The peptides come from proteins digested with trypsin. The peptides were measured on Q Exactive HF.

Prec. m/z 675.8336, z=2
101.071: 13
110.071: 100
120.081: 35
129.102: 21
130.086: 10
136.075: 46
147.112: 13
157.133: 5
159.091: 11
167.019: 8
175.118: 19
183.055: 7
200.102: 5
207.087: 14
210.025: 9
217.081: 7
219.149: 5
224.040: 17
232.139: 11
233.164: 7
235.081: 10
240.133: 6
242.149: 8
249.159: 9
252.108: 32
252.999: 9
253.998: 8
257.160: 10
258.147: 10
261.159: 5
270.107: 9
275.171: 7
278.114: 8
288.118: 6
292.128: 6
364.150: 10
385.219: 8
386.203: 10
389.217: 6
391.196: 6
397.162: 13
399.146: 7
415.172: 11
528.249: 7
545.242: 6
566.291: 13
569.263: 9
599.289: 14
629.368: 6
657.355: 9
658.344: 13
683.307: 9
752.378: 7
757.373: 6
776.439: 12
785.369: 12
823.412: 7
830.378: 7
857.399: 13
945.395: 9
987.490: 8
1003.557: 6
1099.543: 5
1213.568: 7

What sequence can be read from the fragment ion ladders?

A neutral mass of 1349.653 Da follows from the precursor at m/z 675.8336 with charge 2+.

With water plus a proton (19.018) as the starting point, the y ladder from the C-terminus reads:
y1 147.112: +128.094 = K
y2 275.171: +128.059 = Q
y4 566.291: +291.120 = possibly Q + Y (order not shown)
y5 752.378: +186.087 = W
y6 823.412: +71.034 = A
y8 1099.543: +276.131 = possibly E + F, or L/I + Y (order not shown)
Whole peptide (MH+) minus the last y ion: 251.12 = possibly H + N (order not shown)

b series read N-terminus first; origin at a proton (1.007):
b2 252.108: +251.101 = possibly H + N (order not shown)
b3 415.172: +163.064 = Y
b4 528.249: +113.077 = L/I
b5 599.289: +71.040 = A
b6 785.369: +186.080 = W

The steps fix {251.101}YLAW{291.120}QK, where a mass stands for residues that they leave open. Read L as L or I.

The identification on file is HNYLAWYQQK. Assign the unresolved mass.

251.101 = HN (calculated 251.102)
291.120 = YQ (calculated 291.122)
Whole peptide: calculated 1349.652 Da, measured 1349.653.

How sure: 99%
Fragment ions: 147.112 y1, 275.171 y2, 566.291 y4, 752.378 y5, 823.412 y6, 1099.543 y8, 252.108 b2, 415.172 b3, 528.249 b4, 599.289 b5, 785.369 b6, 129.102 y1-H2O, 130.086 y1-NH3, 257.160 y2-H2O, 258.147 y2-NH3, 385.219 y3-H2O, 386.203 y3-NH3, 235.081 b2-NH3, 397.162 b3-H2O, 757.373 a6, 278.114 int NY, 292.128 int YQ, 391.196 int NYL, 101.071 imm Q, 110.071 imm H, 136.075 imm Y, 159.091 imm W